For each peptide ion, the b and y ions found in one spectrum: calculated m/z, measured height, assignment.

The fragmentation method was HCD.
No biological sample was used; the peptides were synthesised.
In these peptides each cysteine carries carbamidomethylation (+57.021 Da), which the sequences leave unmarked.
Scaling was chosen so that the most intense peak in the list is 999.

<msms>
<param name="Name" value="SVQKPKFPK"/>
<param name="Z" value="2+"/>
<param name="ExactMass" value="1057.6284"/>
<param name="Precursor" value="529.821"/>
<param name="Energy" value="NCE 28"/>
<masses>147.113 187.108 244.166 315.166 391.234 408.242 436.771 443.261 456.769 486.305 519.329 540.314 616.382 668.409 744.477 815.477 872.535</masses>
<heights>93 459 786 317 208 16 409 59 105 133 34 17 999 59 469 539 562</heights>
<label>"y1" "b2" "y2" "b3" "y3" "b7^2" "y7^2" "b4" "b8^2" "y8^2" "y4" "b5" "y5" "b6" "y6" "b7" "y7"</label>
</msms>

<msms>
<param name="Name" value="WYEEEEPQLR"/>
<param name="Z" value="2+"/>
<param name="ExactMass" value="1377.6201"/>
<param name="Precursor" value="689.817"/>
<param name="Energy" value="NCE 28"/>
<masses>175.119 288.203 350.150 416.262 479.193 513.314 596.778 608.235 642.357 737.278 771.400 866.320 900.442 1029.485 1192.548</masses>
<heights>57 30 228 19 102 613 17 34 267 32 284 22 398 999 279</heights>
<label>"y1" "y2" "b2" "y3" "b3" "y4" "y9^2" "b4" "y5" "b5" "y6" "b6" "y7" "y8" "y9"</label>
</msms>

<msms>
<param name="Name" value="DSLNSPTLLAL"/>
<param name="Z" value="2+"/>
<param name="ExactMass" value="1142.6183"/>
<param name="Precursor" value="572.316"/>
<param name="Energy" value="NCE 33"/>
<masses>132.102 203.066 203.139 316.150 316.223 430.193 517.225 627.408 715.326 828.410 941.494</masses>
<heights>999 176 890 40 48 55 124 60 96 309 77</heights>
<label>"y1" "b2" "y2" "b3" "y3" "b4" "b5" "y6" "b7" "b8" "b9"</label>
</msms>

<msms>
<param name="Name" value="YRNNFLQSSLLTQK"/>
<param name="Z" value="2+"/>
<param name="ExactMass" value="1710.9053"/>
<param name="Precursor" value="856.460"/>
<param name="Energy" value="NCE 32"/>
<masses>147.113 275.171 320.172 376.219 468.738 489.303 555.770 602.387 612.312 689.419 695.326 719.378 776.451 808.410 904.510 936.469 1017.594 1023.501 1110.533 1223.617 1336.701 1437.749 1565.807</masses>
<heights>435 481 103 999 275 348 108 128 117 155 167 183 254 483 121 576 105 122 390 854 969 481 222</heights>
<label>"y1" "y2" "b2" "y3" "b7^2" "y4" "b9^2" "y5" "b10^2" "y6" "b5" "b12^2" "y7" "b6" "y8" "b7" "y9" "b8" "b9" "b10" "b11" "b12" "b13"</label>
</msms>

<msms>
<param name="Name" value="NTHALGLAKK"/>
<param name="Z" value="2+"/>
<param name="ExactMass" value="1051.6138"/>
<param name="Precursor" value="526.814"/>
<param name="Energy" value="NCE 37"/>
<masses>147.113 216.098 275.208 346.245 353.157 419.269 424.194 459.329 469.793 516.350 537.278 594.299 629.434 700.472 707.383 778.421 837.531 906.516 938.578</masses>
<heights>824 118 458 278 472 967 577 51 210 409 223 397 582 999 270 159 395 29 17</heights>
<label>"y1" "b2" "y2" "y3" "b3" "y8^2" "b4" "y4" "y9^2" "y5" "b5" "b6" "y6" "y7" "b7" "b8" "y8" "b9" "y9"</label>
</msms>

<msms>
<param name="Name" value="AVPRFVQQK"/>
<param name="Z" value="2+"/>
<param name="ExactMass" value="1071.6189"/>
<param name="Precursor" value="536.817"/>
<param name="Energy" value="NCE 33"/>
<masses>147.113 171.113 275.171 399.735 403.230 424.267 451.764 501.298 502.298 571.335 649.367 670.404 798.462 805.468 902.521 926.521 1001.589</masses>
<heights>411 281 88 12 32 55 999 80 19 62 36 218 533 29 918 275 8</heights>
<label>"y1" "b2" "y2" "b7^2" "y3" "b4" "y7^2" "y8^2" "y4" "b5" "y5" "b6" "b7" "y6" "y7" "b8" "y8"</label>
</msms>

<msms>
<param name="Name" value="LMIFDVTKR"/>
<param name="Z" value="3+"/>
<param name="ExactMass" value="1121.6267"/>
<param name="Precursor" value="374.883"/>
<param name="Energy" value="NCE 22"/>
<masses>175.119 245.132 252.169 303.214 309.682 358.216 383.216 404.262 439.758 503.330 505.279 505.284 618.357 765.425 878.509</masses>
<heights>35 199 38 18 41 10 356 90 999 86 588 588 367 393 23</heights>
<label>"y1" "b2" "y4^2" "y2" "y5^2" "b3" "y6^2" "y3" "y7^2" "y4" "y8^2" "b4" "y5" "y6" "y7"</label>
</msms>

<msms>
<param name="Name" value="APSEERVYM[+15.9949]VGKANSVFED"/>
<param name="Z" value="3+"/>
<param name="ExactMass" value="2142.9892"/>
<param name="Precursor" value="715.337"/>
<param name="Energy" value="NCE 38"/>
<masses>134.045 169.097 256.129 263.087 410.156 466.727 589.779 618.290 670.315 682.337 717.856 769.384 774.877 818.393 932.447 1079.483 1178.551 1235.573 1363.667</masses>
<heights>999 536 122 262 146 50 68 61 197 105 173 144 138 140 181 184 172 214 59</heights>
<label>"y1" "b2" "b3" "y2" "y3" "b8^2" "b10^2" "b11^2" "b6" "b12^2" "b13^2" "b7" "b14^2" "b15^2" "b8" "b9" "b10" "b11" "b12"</label>
</msms>

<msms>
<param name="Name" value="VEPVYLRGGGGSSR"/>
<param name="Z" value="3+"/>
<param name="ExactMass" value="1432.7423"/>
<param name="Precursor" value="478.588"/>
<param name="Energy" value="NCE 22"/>
<masses>175.119 229.118 326.171 367.189 423.731 425.239 505.262 554.797 577.269 588.303 603.323 667.844</masses>
<heights>3 164 2 6 20 1 112 44 3 3 999 28</heights>
<label>"y1" "b2" "b3" "y8^2" "y9^2" "b4" "y10^2" "y11^2" "y7" "b5" "y12^2" "y13^2"</label>
</msms>

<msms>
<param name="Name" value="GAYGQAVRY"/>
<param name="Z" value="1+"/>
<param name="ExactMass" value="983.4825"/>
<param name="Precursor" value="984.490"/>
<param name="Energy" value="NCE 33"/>
<masses>292.129 338.182 349.151 477.209 508.288 548.246 647.315 693.368 803.416</masses>
<heights>278 280 957 376 207 667 370 116 999</heights>
<label>"b3" "y2" "b4" "b5" "y4" "b6" "b7" "y6" "b8"</label>
</msms>